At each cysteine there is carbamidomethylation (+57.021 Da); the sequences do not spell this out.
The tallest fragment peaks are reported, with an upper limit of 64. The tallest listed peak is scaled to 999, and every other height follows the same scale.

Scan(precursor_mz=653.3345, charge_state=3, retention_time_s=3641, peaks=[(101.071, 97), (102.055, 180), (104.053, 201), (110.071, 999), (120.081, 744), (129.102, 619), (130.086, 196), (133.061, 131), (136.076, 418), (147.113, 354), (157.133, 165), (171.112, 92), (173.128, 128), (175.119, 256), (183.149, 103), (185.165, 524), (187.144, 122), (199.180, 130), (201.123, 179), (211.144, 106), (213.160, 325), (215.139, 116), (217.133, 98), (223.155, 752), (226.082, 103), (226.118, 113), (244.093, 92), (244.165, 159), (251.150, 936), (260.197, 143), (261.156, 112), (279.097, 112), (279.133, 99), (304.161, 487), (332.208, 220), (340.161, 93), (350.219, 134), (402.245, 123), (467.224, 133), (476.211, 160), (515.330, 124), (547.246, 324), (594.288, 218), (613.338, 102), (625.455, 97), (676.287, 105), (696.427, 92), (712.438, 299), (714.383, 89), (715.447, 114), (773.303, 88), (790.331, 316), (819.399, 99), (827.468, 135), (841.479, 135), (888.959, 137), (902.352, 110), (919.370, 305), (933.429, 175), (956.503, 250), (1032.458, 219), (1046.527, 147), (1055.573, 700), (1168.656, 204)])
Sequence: IVTPLTAMVIENEAGDER - high, 99%
Modified residues: none | Calculated monoisotopic mass: 1956.9826 Da | Cleavages seen: 11 of 17 | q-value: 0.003 | Precursor neutral mass: 1956.982 Da | Residues whose order the peaks leave open: I1-V2, T3-A7, G15-D16
Annotation:
m/z 185.165: a2
m/z 304.161: y2
m/z 213.160: b2
m/z 547.246: y5
m/z 790.331: y7
m/z 919.370: y8
m/z 175.119: y1
m/z 1032.458: y9
m/z 1168.656: b11
m/z 104.053: immonium M
m/z 102.055: immonium E
m/z 476.211: y4
m/z 827.468: b8
m/z 902.352: y8-NH3
m/z 676.287: y6
m/z 613.338: internal-PLTAMV
m/z 244.093: internal-AGD
m/z 696.427: b7
m/z 773.303: y7-NH3

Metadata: Protein digestion was performed with trypsin. Data were collected on Q Exactive HF-X.